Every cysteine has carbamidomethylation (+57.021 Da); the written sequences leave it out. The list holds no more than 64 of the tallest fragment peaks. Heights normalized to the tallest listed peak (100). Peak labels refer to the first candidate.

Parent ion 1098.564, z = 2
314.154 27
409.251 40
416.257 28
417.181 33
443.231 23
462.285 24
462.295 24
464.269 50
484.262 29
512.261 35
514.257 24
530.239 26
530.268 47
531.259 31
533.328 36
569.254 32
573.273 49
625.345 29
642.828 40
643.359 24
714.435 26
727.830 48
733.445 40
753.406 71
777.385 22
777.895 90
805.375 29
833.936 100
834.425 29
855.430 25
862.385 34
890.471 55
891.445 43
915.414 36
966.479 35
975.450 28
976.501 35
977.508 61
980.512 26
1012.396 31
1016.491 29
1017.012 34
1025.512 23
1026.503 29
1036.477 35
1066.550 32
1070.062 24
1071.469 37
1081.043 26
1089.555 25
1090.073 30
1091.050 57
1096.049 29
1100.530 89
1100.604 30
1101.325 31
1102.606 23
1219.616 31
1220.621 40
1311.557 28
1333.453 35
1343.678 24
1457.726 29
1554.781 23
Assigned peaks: y16++ (833.936), y7 (753.406), y9 (977.508), y8 (890.471), b5 (530.268), y17++ (891.445), b12 isotope (1220.621), y12++ (642.828), y5 (533.328), b5-H2O (512.261), y19++ (976.501), MGLD internal (417.181), b12 (1219.616), b6-H2O (625.345), b20-H2O++ (1016.491), b8 (855.430), precursor-H2O++ (1089.555), b6 (643.359), y4 (462.295), b20++ (1025.512), y15++ (777.385)
Peptide: LMGLDLPDGGHLSHGYATLTK
Assignment confidence: confident
Modifications: none | Elemental formula: C97H154N26O30S | Share of listed intensity explained: 36% | Bond coverage: 12 of 20 | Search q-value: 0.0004 | Precursor neutral mass: 2195.113 Da | Order not shown by the fragments: L1-M2, G3-L4, P7-D8, G10-L12, G15-Y16, T18-T20

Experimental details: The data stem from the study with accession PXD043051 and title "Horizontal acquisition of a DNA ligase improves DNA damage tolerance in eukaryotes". Organism of origin: Adineta vaga. The sample: material: whole animal soluble protein extract. The proteins had been digested by trypsin. These spectra were measured on timsTOF Pro.